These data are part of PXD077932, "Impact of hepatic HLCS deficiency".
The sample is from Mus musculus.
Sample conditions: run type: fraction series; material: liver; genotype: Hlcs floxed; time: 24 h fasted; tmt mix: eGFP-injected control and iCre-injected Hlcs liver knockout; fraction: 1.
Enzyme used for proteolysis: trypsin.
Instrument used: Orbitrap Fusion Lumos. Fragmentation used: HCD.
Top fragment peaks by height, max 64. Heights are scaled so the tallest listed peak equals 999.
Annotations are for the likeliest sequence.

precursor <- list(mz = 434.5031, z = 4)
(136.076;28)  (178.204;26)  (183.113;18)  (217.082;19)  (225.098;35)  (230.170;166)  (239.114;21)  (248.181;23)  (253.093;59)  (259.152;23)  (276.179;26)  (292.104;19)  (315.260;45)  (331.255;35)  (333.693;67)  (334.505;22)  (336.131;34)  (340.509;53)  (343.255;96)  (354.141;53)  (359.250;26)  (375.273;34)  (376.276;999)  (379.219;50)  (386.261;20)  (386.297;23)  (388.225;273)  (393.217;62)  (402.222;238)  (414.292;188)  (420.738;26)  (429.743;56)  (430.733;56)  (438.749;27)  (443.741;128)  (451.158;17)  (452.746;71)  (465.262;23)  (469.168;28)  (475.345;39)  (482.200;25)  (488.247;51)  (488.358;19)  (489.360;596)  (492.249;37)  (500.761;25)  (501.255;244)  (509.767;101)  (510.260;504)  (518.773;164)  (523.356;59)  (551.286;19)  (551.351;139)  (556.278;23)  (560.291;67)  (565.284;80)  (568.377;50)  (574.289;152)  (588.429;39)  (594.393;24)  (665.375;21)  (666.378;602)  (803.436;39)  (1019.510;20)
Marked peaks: 376.276 -> y1 +K(+229.16) | 489.360 -> y2 +I | 588.429 -> y3 +V | 343.255 -> b1 +(+229.16)-L | 414.292 -> b2 +A | 551.351 -> b3 +H | 276.179 -> b3^2 | 666.378 -> b4 +D | 333.693 -> b4^2 | 803.436 -> b5 +H | 402.222 -> b5^2 | 452.746 -> b6^2 +T | 1019.510 -> b7 +D | 510.260 -> b7^2 | 340.509 -> b7^3 | 574.289 -> b8^2 +Q | 359.250 -> y1-NH3 | 393.217 -> b5-H2O^2 | 443.741 -> b6-H2O^2 | 501.255 -> b7-H2O^2 | 565.284 -> b8-H2O^2 | 315.260 -> a1 | 386.297 -> a2 | 523.356 -> a3 | 217.082 -> internal TD | 225.098 -> internal HD-CO | 239.114 -> internal HT | 253.093 -> internal HD | 336.131 -> internal DHT-H2O | 354.141 -> internal DHT | 469.168 -> internal DHTD | 482.200 -> internal HTDQ | 230.170 -> intact tag
Ranked matches:
* (+229.16)-LAHDHTDQVIK(+229.16) | very high
Chemical formula: C71[13C]8H129N19[15N]2O22
Monoisotopic mass: 1733.9830 Da
Observed mass: 1733.983 Da
Order taken from the database: none